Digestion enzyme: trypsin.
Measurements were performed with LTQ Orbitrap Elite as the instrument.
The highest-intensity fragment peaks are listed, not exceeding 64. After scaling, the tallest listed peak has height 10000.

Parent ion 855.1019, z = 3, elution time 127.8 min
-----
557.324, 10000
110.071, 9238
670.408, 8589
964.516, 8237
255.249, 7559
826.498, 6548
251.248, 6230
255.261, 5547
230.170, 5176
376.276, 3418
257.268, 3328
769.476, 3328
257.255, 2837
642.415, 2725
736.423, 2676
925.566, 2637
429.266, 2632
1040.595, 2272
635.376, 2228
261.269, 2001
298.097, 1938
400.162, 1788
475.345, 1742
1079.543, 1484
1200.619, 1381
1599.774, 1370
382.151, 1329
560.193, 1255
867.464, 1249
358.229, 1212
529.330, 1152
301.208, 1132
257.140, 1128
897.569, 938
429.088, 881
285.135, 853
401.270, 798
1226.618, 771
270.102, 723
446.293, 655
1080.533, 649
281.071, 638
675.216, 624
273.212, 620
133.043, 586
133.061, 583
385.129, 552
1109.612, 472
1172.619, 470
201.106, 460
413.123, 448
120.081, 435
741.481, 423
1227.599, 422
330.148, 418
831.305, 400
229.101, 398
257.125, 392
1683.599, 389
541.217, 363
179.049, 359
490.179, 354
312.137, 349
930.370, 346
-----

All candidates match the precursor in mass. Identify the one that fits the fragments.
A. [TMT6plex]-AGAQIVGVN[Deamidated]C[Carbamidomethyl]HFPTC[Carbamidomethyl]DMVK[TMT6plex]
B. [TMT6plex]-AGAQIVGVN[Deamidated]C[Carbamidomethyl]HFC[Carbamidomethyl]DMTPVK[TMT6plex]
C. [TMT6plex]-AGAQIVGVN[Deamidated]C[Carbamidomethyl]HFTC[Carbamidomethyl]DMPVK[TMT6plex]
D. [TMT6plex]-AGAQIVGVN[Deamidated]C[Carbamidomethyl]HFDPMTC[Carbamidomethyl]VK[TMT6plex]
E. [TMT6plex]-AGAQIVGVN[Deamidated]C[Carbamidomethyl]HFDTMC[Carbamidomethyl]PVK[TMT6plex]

Answer: D
A count of matched b and y ions gives 14 for A, 14 for B, 14 for C, 19 for D and 16 for E.

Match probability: 99%
Identified fragments: 376.276 (y1 +K[TMT6plex]), 475.345 (y2 +V), 635.376 (y3 +C[Carbamidomethyl]), 736.423 (y4 +T), 867.464 (y5 +M), 964.516 (y6 +P), 1079.543 (y7 +D), 1226.618 (y8 +F), 301.208 (b1 +[TMT6plex]-A), 358.229 (b2 +G), 429.266 (b3 +A), 557.324 (b4 +Q), 670.408 (b5 +I), 769.476 (b6 +V), 826.498 (b7 +G), 925.566 (b8 +V), 1040.595 (b9 +N[Deamidated]), 1200.619 (b10 +C[Carbamidomethyl]), 1599.774 (b13 +HFD), 273.212 (a1), 401.270 (a3), 529.330 (a4), 642.415 (a5), 741.481 (a6), 897.569 (a8), 201.106 (int(PM-CO)), 229.101 (int(PM)), 257.125 (int(GAQ)), 257.140 (int(HF-CO)), 270.102 (int(C[Carbamidomethyl]H-CO)), 285.135 (int(HF)), 298.097 (int(C[Carbamidomethyl]H)), 312.137 (int(PMT-H2O)), 330.148 (int(PMT)), 400.162 (int(HFD)), 413.123 (int(N[Deamidated]C[Carbamidomethyl]H)), 490.179 (int(PMTC[Carbamidomethyl])), 560.193 (int(N[Deamidated]C[Carbamidomethyl]HF)), 110.071 (Imm-H), 120.081 (Imm-F), 133.043 (Imm-C(cam)), 230.170 (intact tag)